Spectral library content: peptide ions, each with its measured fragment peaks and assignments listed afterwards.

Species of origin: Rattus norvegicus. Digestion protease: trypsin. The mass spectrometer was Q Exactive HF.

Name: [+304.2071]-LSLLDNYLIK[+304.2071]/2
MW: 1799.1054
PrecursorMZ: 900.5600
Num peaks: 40
110.071 38
120.081 65
136.076 29 immonium Y
230.170 31
233.180 21
305.215 44 tag ion
323.225 26
348.257 40
390.304 35 a1
418.299 100 b1
451.320 72 y1
452.214 15
505.331 22 b2
517.368 27
531.383 27
564.404 32 y2
616.436 27
618.415 20 b3
644.467 17
677.489 16 y3
716.406 18
731.499 17 b4
745.478 84
846.527 49 b5
954.595 20 y5
960.575 15 b6
1059.685 26
1123.632 36 b7
1181.707 16
1196.686 21
1236.718 31 b8
1349.802 16 b9
1469.850 20
1482.824 28
1503.925 59
1595.910 16
1638.993 36
1643.002 51
1800.124 84 p
1955.130 25
Conf.: very strong, 99%

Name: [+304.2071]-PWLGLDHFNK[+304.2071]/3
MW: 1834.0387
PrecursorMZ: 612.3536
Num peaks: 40
110.071 100 immonium H
120.081 8 immonium F
225.098 9 internal DH-CO
230.170 8
233.180 7
253.093 9 internal DH
285.135 9 internal HF
305.214 22 tag ion
388.288 11
451.320 23 y1
560.351 17 a2
565.363 58 y2
588.346 39 b2
673.434 8 a3
701.430 27 b3
712.431 57 y3
758.452 45 b4
830.453 7
843.542 6 a5
849.490 28 y4
871.536 16 b5
964.517 12 y5
986.563 96 b6
1095.623 17 a7
1123.622 27 b7
1134.622 18 y7
1242.695 6 a8
1247.708 8 y8
1270.691 6 b8
1385.723 10
1402.743 6
1496.753 8
1502.773 8
1514.771 15
1522.801 13
1530.839 7
1656.888 10
1673.906 25
1677.918 33
1835.045 26 p
Conf.: very strong, 99%

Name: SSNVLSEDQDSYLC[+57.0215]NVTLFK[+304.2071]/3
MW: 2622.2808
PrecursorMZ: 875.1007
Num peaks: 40
120.081 5 immonium F
136.076 13 immonium Y
186.124 8 internal NV-CO
187.144 9
214.118 5 internal NV
230.170 4
261.119 3 a3
271.103 3 b3-H2O
274.122 3 internal LC[+57.0215]
275.081 11 internal C[+57.0215]N
289.114 18 b3
297.156 4
305.214 4 tag ion
343.161 3
360.188 16 a4
374.148 5 internal C[+57.0215]NV
388.183 25 b4
451.320 50 y1
456.245 4
457.186 4
473.272 4 a5
484.238 3 b5-NH3
501.267 9 b5
557.183 3
575.194 4
586.247 3
598.388 100 y2
711.472 36 y3
807.277 3
812.520 70 y4
911.588 6 y5
920.361 5
938.374 4
1025.631 6 y6
1144.473 5 b11-H2O
1162.487 3 b11
1185.660 4 y7
1308.532 6 b12-NH3
1325.548 4 b12
1349.673 3
Conf.: very strong, 99%